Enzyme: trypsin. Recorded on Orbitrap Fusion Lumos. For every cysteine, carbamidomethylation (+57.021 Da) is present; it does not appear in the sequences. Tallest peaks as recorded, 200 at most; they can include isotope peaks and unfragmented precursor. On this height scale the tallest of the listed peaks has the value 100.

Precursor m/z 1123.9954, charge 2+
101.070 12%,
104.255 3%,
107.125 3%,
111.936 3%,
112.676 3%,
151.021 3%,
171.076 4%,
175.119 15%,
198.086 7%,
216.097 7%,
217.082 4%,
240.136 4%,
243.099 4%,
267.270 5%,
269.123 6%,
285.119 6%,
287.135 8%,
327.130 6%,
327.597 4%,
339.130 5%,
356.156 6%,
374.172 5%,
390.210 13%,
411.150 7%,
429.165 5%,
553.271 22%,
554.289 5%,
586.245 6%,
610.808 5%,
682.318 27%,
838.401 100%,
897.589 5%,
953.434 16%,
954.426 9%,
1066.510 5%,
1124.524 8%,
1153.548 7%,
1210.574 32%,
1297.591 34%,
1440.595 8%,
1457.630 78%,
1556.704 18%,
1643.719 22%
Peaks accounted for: immonium Q = 101.070, y1 = 175.119, internal SQ-H2O = 198.086, internal SQ = 216.097, internal SE = 217.082, b3-H2O = 269.123, b3 = 287.135, b4-H2O = 356.156, b4 = 374.172, y3 = 390.210, y4 = 553.271, b6-H2O = 586.245, y5 = 682.318, y7 = 838.401, y8 = 953.434, y9 = 1066.510, y10 = 1153.548, y11 = 1210.574, y12 = 1297.591, y13-NH3 = 1440.595, y13 = 1457.630, y14 = 1556.704, y15 = 1643.719
Proposed peptide: ASQSETSVCSGSLDGVEYSQR
Estimated probability: 99%
PTMs: only the fixed ones | Chemical formula: C89H143N27O39S | Monoisotopic mass: 2245.9757 Da | Intensity explained: 83% | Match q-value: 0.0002 | Neutral mass: 2245.976 Da | Stretches of unproven order: A1-Q3, E5-T6, G15-V16, S19-Q20